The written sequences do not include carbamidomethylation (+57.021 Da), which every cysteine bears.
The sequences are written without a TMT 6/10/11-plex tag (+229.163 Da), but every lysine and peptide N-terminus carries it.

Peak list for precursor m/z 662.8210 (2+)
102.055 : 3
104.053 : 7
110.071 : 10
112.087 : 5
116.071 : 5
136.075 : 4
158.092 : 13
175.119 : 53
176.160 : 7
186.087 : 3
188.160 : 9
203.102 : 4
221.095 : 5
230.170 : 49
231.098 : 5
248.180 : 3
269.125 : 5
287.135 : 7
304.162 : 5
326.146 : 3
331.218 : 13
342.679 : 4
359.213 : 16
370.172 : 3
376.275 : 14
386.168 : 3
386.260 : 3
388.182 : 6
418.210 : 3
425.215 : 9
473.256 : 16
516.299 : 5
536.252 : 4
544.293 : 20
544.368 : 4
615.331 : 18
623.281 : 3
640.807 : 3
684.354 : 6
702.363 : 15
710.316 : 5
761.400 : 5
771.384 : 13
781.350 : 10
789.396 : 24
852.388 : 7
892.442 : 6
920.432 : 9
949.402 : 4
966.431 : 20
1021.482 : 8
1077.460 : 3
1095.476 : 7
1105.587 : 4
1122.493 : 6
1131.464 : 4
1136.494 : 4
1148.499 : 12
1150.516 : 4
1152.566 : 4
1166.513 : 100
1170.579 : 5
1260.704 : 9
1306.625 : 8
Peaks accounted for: y1 +R 175.12 | y2 +E 304.16 | y4 +MT 536.25 | y5 +S 623.28 | y6 +S 710.32 | y7 +A 781.35 | y8 +A 852.39 | y9 +N 966.43 | b1 +E 359.21 | b2 +N 473.26 | b3 +A 544.29 | b4 +A 615.33 | b5 +S 702.36 | b6 +S 789.40 | b7 +M 920.43 | b8 +T 1021.48 | b9 +E 1150.52 | y1-NH3 158.09 | y2-NH3 287.14 | y3-NH3 388.18 | y9-NH3 949.40 | b5-H2O 684.35 | b6-H2O 771.38 | a1 331.22 | a3 516.30 | a6 761.40 | a7 892.44 | int. NA 186.09 | int. TE-CO 203.10 | int. TE 231.10 | immonium E 102.06 | immonium M 104.05 | immonium R-NH3 112.09 | whole tag 230.17
Likeliest peptide: ENAASSMTER
Reliability: near certain
Formula: C49[13C]4H90N15[15N]O21S; Monoisotopic mass: 1323.6292 Da; Mass error: -1.3 ppm; Explained intensity: 60%; Cleavages seen: 9 of 9; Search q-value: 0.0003; Source protein: Collagenase 3 (MMP13, P45452); Measured neutral mass: 1323.627 Da; Order taken from the database: none

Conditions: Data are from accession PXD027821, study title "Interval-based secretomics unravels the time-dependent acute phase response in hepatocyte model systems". Material from Homo sapiens was analysed. The sample: material: secretome (cell culture supernatant). The proteins had been digested by trypsin. Analysis was carried out on Q Exactive.